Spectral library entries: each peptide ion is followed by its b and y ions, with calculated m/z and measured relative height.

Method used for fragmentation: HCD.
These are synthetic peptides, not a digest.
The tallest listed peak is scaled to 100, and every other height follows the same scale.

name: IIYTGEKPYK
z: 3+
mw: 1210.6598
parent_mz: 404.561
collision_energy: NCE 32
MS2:
407.229;100% (y3) / 822.436;98% (y7) / 721.388;75% (y6) / 147.113;32% (y1) / 535.324;27% (y4) / 411.721;26% (y7^2) / 493.253;22% (y8^2) / 985.499;22% (y8) /
227.175;16% (b2) / 310.176;15% (y2) / 664.366;8% (y5) / 361.198;6% (y6^2) / 549.795;4% (y9^2)

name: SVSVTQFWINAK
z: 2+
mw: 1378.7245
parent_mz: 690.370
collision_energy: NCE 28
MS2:
1007.531;100% (y8) / 1193.631;68% (y10) / 187.108;66% (b2) / 778.425;57% (y6) / 631.356;41% (y5) / 332.193;40% (y3) / 906.483;35% (y7) / 274.140;33% (b3) /
445.277;29% (y4) / 1106.599;19% (y9) / 504.269;13% (y8^2) / 147.113;9% (y1) / 218.150;9% (y2) / 474.256;6% (b5) / 373.208;5% (b4) / 749.383;4% (b7) /
453.745;2% (y7^2) / 597.319;2% (y10^2) / 602.314;2% (b6) / 1048.546;2% (b9)

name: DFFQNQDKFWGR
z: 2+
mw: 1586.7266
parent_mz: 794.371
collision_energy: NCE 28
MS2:
663.323;100% (y10^2) / 736.857;67% (y11^2) / 1050.512;67% (y8) / 263.103;50% (b2) / 565.288;50% (y4) / 232.140;42% (y2) / 418.220;42% (y3) / 693.383;42% (y5) /
589.789;33% (y9^2) / 808.410;33% (y6) / 1178.570;33% (y9) / 936.469;25% (y7) / 410.171;17% (b3) / 175.119;8% (y1) / 525.759;8% (y8^2) / 1170.521;8% (b9) /
1325.639;8% (y10)